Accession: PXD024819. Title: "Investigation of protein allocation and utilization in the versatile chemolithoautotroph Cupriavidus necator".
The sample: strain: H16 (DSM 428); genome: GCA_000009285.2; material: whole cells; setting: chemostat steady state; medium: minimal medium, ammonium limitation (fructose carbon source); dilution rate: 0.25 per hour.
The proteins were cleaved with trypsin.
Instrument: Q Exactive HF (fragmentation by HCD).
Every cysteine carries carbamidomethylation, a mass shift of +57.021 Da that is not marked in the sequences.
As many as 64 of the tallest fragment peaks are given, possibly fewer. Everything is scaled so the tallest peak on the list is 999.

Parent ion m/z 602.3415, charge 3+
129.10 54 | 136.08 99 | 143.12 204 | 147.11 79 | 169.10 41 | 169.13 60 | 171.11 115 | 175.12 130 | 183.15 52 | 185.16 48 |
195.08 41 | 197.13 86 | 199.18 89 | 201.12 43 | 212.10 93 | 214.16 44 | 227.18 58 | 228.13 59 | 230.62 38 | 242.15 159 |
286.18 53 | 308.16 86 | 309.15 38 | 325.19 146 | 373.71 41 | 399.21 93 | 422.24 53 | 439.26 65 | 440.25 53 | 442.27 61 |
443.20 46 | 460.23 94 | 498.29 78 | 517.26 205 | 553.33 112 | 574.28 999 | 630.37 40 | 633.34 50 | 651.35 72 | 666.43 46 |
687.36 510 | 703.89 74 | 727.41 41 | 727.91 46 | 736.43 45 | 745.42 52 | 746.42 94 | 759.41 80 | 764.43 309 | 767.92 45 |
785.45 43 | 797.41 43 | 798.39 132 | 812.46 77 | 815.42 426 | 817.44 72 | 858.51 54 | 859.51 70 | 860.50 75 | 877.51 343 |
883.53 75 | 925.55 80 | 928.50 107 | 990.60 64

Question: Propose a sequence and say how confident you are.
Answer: NPLPAGTLLIQLGGPGMR 0.99

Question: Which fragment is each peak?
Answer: 143.12 (int. LG-CO) | 169.10 (int. PA) | 171.11 (int. LG) | 175.12 (y1) | 195.08 (b2-NH3) | 199.18 (int. LL-CO) | 212.10 (b2) | 214.16 (int. IQ-CO) | 227.18 (int. LL) | 228.13 (int. LGG) | 230.62 (y4^2) | 242.15 (int. IQ) | 308.16 (b3-NH3) | 325.19 (b3) | 422.24 (b4) | 440.25 (int. PAGTL) | 443.20 (y4-NH3) | 460.23 (y4) | 517.26 (y5) | 553.33 (int. PAGTLL) | 574.28 (y6) | 633.34 (b7-H2O) | 651.35 (b7) | 687.36 (y7) | 736.43 (a8) | 746.42 (b8-H2O) | 764.43 (b8) | 798.39 (y8-NH3) | 815.42 (y8) | 859.51 (b9-H2O) | 860.50 (b9-NH3) | 877.51 (b9) | 928.50 (y9) | 990.60 (b10)